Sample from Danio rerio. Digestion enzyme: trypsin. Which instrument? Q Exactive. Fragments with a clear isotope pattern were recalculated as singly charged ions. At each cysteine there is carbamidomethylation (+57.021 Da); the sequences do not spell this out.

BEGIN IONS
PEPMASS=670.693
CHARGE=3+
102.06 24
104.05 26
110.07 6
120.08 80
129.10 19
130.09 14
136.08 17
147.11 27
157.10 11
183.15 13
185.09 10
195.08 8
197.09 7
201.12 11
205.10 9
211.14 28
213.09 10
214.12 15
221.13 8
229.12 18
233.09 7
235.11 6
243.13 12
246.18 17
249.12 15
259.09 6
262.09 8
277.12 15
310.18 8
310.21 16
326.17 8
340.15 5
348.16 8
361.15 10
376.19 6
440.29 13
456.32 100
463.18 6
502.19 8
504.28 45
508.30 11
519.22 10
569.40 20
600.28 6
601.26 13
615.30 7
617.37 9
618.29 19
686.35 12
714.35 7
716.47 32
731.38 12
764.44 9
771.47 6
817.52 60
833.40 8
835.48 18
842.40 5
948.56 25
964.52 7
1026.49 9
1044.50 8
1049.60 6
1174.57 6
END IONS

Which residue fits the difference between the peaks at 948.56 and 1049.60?
The residue matching the gap of 101.04 is threonine (T), residue mass 101.05.

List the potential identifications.
VNM(+15.99)TGVIETTMTFLPLVK - 0.99

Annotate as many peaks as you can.
102.06 [Imm-E]; 104.05 [Imm-M]; 120.08 [Imm-F]; 129.10 [y1-H2O]; 130.09 [y1-NH3]; 147.11 [y1]; 157.10 [int. GV]; 183.15 [int. LP-CO]; 197.09 [b2-NH3]; 205.10 [int. TM-CO]; 211.14 [int. LP]; 214.12 [b2]; 221.13 [int. TF-CO]; 233.09 [int. TM]; 243.13 [int. IE]; 246.18 [y2]; 249.12 [int. TF]; 262.09 [int. NM(+15.99)]; 310.21 [int. PLV]; 361.15 [b3]; 456.32 [y4]; 502.19 [b5-NH3]; 519.22 [b5]; 569.40 [y5]; 600.28 [b6-H2O]; 601.26 [b6-NH3]; 618.29 [b6]; 714.35 [b7-NH3]; 716.47 [y6]; 731.38 [b7]; 817.52 [y7]; 948.56 [y8]; 1044.50 [b10-H2O]; 1049.60 [y9]